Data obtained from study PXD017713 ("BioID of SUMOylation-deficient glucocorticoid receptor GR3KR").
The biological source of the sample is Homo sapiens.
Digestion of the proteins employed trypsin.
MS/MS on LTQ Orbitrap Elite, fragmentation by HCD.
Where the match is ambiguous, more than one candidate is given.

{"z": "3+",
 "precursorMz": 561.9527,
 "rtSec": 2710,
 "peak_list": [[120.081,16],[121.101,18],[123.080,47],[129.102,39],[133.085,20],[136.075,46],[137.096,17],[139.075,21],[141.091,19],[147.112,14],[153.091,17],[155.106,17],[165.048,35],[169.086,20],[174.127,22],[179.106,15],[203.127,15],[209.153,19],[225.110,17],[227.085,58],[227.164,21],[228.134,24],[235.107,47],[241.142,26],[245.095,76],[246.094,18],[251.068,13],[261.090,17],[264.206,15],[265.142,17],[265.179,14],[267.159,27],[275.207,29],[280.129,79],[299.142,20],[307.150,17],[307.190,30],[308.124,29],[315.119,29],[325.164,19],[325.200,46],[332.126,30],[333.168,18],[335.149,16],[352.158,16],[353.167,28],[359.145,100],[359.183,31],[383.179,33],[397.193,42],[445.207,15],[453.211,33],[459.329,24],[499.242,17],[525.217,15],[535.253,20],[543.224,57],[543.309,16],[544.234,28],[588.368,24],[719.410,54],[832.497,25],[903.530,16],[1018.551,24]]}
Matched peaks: y1-H2O (129.102) | immonium Y (136.075) | y1 (147.112) | y2 (275.207) | a2 (280.129) | b2 (308.124) | int. MEA (332.126) | int. AIME (445.207) | y4 (459.329) | b4 (535.253) | y5 (588.368) | y6 (719.410) | y7 (832.497) | y8 (903.530) | y9 (1018.551)
Call: [Carbamidomethyl]-SYLNMDAIMEAIKK (0.70); or something unlisted (0.30)